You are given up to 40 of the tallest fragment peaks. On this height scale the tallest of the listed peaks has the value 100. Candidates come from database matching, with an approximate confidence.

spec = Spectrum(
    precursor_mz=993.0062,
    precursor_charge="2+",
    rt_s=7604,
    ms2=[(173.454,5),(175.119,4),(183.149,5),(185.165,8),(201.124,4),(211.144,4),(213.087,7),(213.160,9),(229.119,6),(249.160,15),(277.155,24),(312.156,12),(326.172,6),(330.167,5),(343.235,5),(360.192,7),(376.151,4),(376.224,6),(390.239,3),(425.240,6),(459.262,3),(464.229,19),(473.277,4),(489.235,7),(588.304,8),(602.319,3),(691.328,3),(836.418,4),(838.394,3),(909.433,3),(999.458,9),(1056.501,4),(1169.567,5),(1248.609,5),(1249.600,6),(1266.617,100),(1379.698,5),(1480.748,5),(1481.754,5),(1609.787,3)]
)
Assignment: YLVETIPGISSFVDMASR (firm)
PTMs: none | Theoretical neutral mass: 1983.9976 Da | Mass error: +0.1 ppm | Matched intensity: 78% | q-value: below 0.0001 | Organism: Fusobacterium nucleatum
Assignments: 1266.617 -> y12; 277.155 -> b2; 464.229 -> y4; 249.160 -> a2; 312.156 -> int. VET-H2O; 999.458 -> y9; 213.160 -> int. LV; 185.165 -> int. LV-CO; 588.304 -> b5-H2O; 229.119 -> int. VE; 1249.600 -> y12-NH3; 376.224 -> b3; 1248.609 -> y12-H2O; 1169.567 -> y11; 1379.698 -> y13; 183.149 -> int. IP-CO; 1481.754 -> y14 13C; 1480.748 -> y14; 330.167 -> int. VET; 175.119 -> y1; 201.124 -> int. IS; 211.144 -> int. IP; 1609.787 -> y15

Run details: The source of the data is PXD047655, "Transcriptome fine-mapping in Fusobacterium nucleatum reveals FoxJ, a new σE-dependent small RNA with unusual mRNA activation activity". Sample organism: Fusobacterium nucleatum subsp. nucleatum ATCC 23726. Proteins were digested with trypsin. Acquisition: HCD on Orbitrap Fusion.